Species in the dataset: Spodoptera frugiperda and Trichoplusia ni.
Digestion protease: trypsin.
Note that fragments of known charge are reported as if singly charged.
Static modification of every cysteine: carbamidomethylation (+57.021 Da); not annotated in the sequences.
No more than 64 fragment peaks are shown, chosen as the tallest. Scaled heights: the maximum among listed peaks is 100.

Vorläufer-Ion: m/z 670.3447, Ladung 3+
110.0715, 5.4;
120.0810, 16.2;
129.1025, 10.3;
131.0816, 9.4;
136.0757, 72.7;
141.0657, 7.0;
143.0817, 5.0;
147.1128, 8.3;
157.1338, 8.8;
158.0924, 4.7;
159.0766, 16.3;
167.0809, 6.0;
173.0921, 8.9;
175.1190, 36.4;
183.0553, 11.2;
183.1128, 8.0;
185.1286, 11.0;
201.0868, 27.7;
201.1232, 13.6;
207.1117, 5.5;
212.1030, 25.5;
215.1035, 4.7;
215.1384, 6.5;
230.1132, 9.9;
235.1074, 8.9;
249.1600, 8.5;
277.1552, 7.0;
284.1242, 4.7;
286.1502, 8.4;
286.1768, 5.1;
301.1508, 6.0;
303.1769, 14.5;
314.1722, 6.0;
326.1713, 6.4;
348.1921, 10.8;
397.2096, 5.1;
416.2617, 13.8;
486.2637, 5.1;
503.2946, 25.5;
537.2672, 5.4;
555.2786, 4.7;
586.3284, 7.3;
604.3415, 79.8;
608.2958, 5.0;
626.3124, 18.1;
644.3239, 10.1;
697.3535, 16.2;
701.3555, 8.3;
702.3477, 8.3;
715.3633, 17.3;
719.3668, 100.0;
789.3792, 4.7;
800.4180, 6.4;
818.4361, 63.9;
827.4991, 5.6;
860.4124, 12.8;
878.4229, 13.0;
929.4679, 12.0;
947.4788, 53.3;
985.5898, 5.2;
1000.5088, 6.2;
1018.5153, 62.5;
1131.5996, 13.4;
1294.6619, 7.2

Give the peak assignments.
[(175.12, "y1"), (303.18, "y2"), (416.26, "y3"), (503.29, "y4"), (604.34, "y5"), (719.37, "y6"), (818.44, "y7"), (947.48, "y8"), (1018.52, "y9"), (1131.60, "y10"), (1294.66, "y11"), (159.08, "b2"), (230.11, "b3"), (301.15, "b4"), (644.32, "b7"), (715.36, "b8"), (878.42, "b9"), (158.09, "y1-NH3"), (286.15, "y2-NH3"), (486.26, "y4-NH3"), (586.33, "y5-H2O"), (701.36, "y6-H2O"), (702.35, "y6-NH3"), (800.42, "y7-H2O"), (929.47, "y8-H2O"), (1000.51, "y9-H2O"), (141.07, "b2-H2O"), (212.10, "b3-H2O"), (626.31, "b7-H2O"), (697.35, "b8-H2O"), (860.41, "b9-H2O"), (131.08, "a2"), (143.08, "int(AA)"), (157.13, "int(LA-CO)"), (173.09, "int(AE-CO)"), (183.11, "int(SL-H2O)"), (185.13, "int(LA)"), (201.09, "int(AE)"), (201.12, "int(SL)"), (207.11, "int(AY-CO)"), (215.10, "int(VD)"), (215.14, "int(TL)"), (235.11, "int(AY)"), (249.16, "int(YL-CO)"), (277.16, "int(YL)"), (286.18, "int(TLA)"), (314.17, "int(LAE)"), (348.19, "int(LAY)"), (136.08, "imm Y")]

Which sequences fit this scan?
ASAAETLAYLAEVDTSLQR 0.99

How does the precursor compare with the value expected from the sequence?
We calculate m/z 670.3444, so the error is +0.5 ppm.

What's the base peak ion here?
Assignment for m/z 719.3668: y6, i.e. the last 6 residues (DTSLQR), charge 1+.